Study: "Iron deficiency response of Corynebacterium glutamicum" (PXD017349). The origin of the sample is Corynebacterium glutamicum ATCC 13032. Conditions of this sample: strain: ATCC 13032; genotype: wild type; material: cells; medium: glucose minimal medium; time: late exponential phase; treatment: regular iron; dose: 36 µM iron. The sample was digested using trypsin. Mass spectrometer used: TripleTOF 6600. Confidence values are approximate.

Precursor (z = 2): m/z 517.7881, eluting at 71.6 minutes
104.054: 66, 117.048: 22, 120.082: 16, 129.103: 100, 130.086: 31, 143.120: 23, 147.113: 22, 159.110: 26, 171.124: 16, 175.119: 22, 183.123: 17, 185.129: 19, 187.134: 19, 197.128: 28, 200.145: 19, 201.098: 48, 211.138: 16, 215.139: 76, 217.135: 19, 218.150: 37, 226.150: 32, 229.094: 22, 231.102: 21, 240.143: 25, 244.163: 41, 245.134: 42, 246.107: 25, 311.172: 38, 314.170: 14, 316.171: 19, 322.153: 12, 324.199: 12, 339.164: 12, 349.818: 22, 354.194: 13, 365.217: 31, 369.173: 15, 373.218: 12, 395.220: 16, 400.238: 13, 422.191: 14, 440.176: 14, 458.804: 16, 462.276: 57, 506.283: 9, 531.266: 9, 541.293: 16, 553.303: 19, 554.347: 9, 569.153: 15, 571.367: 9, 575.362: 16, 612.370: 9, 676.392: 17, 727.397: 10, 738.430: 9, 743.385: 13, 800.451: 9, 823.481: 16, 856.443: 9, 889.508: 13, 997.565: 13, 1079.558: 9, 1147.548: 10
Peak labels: y_1 +K at 147.113 | y_2 +A at 218.150 | y_3 +F at 365.217 | y_4 +P at 462.276 | y_5 +I at 575.362 | y_6 +T at 676.392 | y_1-H2O at 129.103 | y_1-NH3 at 130.086 | imm M at 104.054 | imm F at 120.082
Proposed peptide: MNLTIPFAK
Probability: 0.98
Mods: none; Mass error: -1.3 ppm; Cleavages seen: 6 of 8; Protein match: Diaminopimelate epimerase (dapF, Q8NP73); Residues: 1-9; Observed mass: 1033.562 Da